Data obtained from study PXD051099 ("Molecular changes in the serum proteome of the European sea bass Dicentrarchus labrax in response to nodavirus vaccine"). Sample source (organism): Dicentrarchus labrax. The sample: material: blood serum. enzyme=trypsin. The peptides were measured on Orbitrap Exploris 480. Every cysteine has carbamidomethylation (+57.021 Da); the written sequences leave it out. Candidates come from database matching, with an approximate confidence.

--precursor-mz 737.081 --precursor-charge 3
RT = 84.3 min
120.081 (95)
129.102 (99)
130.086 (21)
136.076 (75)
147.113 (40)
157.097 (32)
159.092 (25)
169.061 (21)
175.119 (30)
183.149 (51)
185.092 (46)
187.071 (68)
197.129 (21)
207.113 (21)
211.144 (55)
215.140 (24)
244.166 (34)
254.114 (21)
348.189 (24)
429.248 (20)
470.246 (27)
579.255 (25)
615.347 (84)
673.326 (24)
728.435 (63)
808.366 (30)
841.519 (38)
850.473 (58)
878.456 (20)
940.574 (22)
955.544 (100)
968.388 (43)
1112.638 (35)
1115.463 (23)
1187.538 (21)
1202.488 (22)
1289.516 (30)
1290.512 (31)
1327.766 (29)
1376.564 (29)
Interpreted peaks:
147.113  y1+
244.166  y2+
429.248  y5+
615.347  y7+
728.435  y8+
841.519  y9+
940.574  y10+
1112.638  y12+
1327.766  y14+
850.473  y17++
955.544  y19++
187.071  b2+
129.102  y1-H2O+
130.086  y1-NH3+
169.061  b2-H2O+
183.149  int IP-CO
211.144  int IP
470.246  int PLMQ
Best match: EGIPLMQISKGDVLISVAGGPK
Chance of being right: 99%
Modified residues: none
Chemical formula: C98H169N25O30S
Calculated mass: 2208.2188 Da
Share of listed intensity explained: 55%
Backbone bonds with an ion: 12 of 21
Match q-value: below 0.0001
Observed mass: 2208.221 Da
Residues whose order the peaks leave open: E1-G2, P4-L5, M6-I8, S9-K10, G11-D12, S16-V17, A18-G20